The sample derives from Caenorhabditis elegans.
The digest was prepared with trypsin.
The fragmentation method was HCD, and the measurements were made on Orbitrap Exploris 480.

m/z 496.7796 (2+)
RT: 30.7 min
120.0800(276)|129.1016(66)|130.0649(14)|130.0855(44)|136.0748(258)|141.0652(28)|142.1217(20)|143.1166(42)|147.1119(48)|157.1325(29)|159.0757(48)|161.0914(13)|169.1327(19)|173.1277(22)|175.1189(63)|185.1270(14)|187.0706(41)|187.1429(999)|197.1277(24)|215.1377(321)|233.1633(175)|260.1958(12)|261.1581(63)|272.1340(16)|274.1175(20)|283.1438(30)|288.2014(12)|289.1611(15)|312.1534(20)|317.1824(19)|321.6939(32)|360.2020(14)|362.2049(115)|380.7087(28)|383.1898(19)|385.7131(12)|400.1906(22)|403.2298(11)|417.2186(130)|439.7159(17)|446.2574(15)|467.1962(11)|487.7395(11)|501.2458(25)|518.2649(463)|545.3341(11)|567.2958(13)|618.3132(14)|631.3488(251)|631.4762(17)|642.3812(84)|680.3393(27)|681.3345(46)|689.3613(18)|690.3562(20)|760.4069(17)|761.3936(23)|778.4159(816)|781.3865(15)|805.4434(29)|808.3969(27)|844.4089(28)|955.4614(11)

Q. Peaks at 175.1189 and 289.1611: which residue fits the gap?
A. A residue mass of 114.0429, that of asparagine (N), matches the observed gap of 114.0422.

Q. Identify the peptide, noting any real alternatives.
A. TIFITGANR (near certain, 99%)

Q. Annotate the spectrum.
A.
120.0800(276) imm(F)|129.1016(66) none|130.0649(14) none|130.0855(44) none|136.0748(258) none|141.0652(28) int(TG-H2O)|142.1217(20) none|143.1166(42) none|147.1119(48) none|157.1325(29) none|159.0757(48) int(TG)|161.0914(13) none|169.1327(19) none|173.1277(22) none|175.1189(63) y1|185.1270(14) none|187.0706(41) none|187.1429(999) a2|197.1277(24) b2-H2O|215.1377(321) b2|233.1633(175) int(IF-CO)|260.1958(12) none|261.1581(63) int(IF)|272.1340(16) y2-NH3|274.1175(20) none|283.1438(30) none|288.2014(12) none|289.1611(15) y2|312.1534(20) none|317.1824(19) none|321.6939(32) none|360.2020(14) y3|362.2049(115) b3|380.7087(28) y7-H2O²⁺|383.1898(19) none|385.7131(12) none|400.1906(22) y4-NH3|403.2298(11) none|417.2186(130) y4|439.7159(17) none|446.2574(15) y8²⁺|467.1962(11) none|487.7395(11) none|501.2458(25) y5-NH3|518.2649(463) y5|545.3341(11) none|567.2958(13) none|618.3132(14) none|631.3488(251) y6|631.4762(17) none|642.3812(84) none|680.3393(27) none|681.3345(46) none|689.3613(18) none|690.3562(20) none|760.4069(17) y7-H2O|761.3936(23) y7-NH3|778.4159(816) y7|781.3865(15) none|805.4434(29) none|808.3969(27) none|844.4089(28) none|955.4614(11) none

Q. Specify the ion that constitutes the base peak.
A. Ion: a2. m/z: 187.1429. Corresponds to the first 2 residues (TI), charge 1+, minus CO.

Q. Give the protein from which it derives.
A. NAD(P)-binding protein (dhs-12, G5EG13), residues 5 to 13.

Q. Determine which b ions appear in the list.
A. b2 and b3.